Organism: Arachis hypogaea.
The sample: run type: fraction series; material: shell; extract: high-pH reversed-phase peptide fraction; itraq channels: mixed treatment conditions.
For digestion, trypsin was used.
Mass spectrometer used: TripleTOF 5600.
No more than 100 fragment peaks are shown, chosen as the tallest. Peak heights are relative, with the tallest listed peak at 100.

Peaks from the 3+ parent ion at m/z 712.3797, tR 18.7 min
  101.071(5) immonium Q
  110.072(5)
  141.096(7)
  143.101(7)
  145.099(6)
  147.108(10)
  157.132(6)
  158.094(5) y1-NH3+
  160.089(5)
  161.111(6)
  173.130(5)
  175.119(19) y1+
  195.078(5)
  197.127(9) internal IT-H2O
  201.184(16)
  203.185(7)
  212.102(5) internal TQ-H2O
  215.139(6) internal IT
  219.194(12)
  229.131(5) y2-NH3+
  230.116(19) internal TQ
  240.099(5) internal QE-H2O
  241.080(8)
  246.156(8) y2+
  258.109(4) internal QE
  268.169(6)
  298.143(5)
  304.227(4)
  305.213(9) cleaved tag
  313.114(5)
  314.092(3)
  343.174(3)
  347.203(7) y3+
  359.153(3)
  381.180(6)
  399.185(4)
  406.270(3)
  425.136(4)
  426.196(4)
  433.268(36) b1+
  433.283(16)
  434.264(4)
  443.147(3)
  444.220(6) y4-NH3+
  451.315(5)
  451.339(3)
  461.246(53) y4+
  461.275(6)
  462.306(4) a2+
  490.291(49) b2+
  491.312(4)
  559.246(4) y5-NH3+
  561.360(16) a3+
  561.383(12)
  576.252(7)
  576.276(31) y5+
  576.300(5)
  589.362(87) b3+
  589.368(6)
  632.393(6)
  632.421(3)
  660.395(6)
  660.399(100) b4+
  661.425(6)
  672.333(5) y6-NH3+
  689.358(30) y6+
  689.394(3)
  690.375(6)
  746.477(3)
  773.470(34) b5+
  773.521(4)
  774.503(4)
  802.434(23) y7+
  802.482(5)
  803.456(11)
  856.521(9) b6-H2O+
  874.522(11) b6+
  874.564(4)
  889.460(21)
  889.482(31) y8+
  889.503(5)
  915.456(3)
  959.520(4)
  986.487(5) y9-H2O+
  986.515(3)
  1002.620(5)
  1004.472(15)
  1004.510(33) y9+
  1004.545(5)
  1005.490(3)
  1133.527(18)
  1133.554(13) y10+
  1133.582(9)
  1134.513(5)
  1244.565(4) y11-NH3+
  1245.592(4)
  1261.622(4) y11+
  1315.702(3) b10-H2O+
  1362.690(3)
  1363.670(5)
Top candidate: (itraq8)-QGVAITQEN(deam)SLLDNTAR
Est. probability: 99%
Close rivals: n/a
Molecular formula: C82[13C]7H151N26[15N]O33
Theoretical neutral mass: 2134.1173 Da
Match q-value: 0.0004
Observed mass: 2134.117 Da
Residues the ladder does not order: none